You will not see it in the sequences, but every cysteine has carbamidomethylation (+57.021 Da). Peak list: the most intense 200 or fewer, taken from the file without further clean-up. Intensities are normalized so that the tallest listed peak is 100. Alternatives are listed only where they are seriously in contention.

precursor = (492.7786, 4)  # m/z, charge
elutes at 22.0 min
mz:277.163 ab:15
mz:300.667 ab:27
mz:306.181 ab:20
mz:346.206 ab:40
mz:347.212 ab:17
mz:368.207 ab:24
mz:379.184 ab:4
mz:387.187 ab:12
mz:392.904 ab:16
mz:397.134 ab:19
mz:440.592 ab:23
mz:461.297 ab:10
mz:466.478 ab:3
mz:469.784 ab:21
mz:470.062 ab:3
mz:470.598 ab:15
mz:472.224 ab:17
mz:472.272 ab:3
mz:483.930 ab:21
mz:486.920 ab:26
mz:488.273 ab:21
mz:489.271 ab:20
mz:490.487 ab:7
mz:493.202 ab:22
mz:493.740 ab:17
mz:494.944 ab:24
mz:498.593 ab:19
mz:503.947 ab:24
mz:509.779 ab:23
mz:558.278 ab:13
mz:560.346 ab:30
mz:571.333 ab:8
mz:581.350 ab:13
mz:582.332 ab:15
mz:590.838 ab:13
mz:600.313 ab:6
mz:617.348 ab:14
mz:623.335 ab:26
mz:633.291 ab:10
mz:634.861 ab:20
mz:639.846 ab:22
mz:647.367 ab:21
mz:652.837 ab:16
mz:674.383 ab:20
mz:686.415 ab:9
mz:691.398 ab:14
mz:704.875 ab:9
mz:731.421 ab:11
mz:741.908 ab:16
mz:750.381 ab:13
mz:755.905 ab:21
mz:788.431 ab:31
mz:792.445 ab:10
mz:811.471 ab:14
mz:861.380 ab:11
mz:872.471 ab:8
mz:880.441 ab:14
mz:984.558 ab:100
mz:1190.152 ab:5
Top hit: TREGRPIKIENNTIAGAK [probable]
Calculated mass: 1967.0912 Da; Backbone bonds with an ion: 7 of 17; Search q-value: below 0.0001; From protein: Quinol:cytochrome c oxidoreductase iron-sulfur protein (SAMN05444388_101280, A0A1M5G6W1); Location: 112-129; Organism: Flavobacterium johnsoniae; Neutral mass: 1967.085 Da
Fragment ions: 346.206 y4 | 560.346 y6 | 674.383 y7 | 788.431 y8 | 600.313 b5 | 300.667 b5^2+ | 469.784 b8^2+ | 590.838 b10^2+ | 704.875 b12^2+ | 503.947 b13^3+ | 792.445 b7-18 | 582.332 b10-17^2+ | 488.273 precursor-18^4+ | 984.558 precursor^2+ | 347.212 y4 iso1

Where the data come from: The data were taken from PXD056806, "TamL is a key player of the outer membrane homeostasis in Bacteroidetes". This one is from Flavobacterium johnsoniae. Sample details: medium: CYE medium. Proteolytic enzyme: trypsin. The instrument was timsTOF Pro.